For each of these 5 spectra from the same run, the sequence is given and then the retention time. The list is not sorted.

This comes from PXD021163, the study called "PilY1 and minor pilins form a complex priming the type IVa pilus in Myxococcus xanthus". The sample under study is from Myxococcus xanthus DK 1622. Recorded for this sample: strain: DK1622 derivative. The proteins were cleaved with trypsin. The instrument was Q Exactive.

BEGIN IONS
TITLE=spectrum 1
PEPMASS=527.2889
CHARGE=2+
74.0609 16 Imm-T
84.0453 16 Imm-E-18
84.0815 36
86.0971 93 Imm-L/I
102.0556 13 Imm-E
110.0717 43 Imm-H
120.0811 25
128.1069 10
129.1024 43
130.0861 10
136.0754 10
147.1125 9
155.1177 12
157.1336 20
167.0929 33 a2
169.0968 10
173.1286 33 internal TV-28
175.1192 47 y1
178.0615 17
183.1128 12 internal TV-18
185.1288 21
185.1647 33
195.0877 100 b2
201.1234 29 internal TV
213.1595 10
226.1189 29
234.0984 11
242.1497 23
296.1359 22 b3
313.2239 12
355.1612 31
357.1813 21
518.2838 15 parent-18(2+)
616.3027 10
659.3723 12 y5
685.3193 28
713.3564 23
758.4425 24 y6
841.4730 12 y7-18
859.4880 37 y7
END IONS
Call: GHTVELLER, 0.98
Retention time: 27.9 min

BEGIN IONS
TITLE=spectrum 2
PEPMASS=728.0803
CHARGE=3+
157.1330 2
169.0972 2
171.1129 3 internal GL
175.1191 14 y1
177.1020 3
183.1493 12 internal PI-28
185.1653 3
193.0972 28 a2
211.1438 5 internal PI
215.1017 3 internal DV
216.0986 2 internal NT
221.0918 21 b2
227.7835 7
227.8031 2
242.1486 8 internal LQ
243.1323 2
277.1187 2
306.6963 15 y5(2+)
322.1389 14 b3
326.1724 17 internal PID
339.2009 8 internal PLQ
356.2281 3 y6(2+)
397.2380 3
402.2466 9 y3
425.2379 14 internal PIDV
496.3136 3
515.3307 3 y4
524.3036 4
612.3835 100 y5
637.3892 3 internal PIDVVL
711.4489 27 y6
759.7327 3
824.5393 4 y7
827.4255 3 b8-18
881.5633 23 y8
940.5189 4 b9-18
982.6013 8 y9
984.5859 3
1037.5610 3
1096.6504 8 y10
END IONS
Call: GYTPIDVVLQNTGLVPLQVR, 0.99
Retention time: 114.7 min

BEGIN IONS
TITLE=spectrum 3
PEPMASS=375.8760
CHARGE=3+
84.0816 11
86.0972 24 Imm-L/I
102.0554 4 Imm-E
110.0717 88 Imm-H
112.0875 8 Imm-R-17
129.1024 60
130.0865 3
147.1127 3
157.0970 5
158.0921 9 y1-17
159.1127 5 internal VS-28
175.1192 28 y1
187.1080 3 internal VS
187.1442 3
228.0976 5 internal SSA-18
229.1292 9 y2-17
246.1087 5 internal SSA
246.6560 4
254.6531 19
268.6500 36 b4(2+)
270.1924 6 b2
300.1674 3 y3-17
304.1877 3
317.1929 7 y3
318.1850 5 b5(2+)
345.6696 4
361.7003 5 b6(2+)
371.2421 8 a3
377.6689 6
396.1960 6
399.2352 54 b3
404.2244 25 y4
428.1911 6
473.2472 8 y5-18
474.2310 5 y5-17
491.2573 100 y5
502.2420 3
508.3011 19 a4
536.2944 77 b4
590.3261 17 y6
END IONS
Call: RLEHVSSAAR, 0.99
Retention time: 5.4 min

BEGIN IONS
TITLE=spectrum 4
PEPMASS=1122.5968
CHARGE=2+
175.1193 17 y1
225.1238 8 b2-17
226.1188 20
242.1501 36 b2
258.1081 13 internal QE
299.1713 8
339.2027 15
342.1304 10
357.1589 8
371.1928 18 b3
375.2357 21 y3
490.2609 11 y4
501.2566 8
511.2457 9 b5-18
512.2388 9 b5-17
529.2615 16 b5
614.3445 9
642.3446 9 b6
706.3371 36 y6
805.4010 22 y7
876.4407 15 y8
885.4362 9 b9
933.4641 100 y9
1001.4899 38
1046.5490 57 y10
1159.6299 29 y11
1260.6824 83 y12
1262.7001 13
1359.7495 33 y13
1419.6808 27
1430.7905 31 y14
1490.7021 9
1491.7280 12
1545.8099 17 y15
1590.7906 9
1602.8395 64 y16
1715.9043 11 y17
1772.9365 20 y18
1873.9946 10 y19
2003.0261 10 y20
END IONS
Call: IQETGLGDAVTLLGAVSEDTVR, 0.90
Retention time: 104.4 min

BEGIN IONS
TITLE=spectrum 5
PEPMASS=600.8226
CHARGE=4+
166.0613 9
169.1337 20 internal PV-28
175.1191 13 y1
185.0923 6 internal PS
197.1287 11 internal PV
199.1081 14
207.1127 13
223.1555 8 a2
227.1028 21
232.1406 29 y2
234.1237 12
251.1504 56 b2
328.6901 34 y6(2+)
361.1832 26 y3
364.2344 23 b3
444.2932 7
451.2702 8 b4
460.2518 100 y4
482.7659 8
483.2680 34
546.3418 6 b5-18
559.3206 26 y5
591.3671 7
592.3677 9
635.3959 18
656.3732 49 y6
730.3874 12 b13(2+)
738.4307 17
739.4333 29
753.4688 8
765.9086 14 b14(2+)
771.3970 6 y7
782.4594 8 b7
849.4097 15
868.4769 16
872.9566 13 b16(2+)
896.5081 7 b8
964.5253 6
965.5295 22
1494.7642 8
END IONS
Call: LHLSLAFNPSHLEAVDPVVEGR, 0.99
Retention time: 81.9 min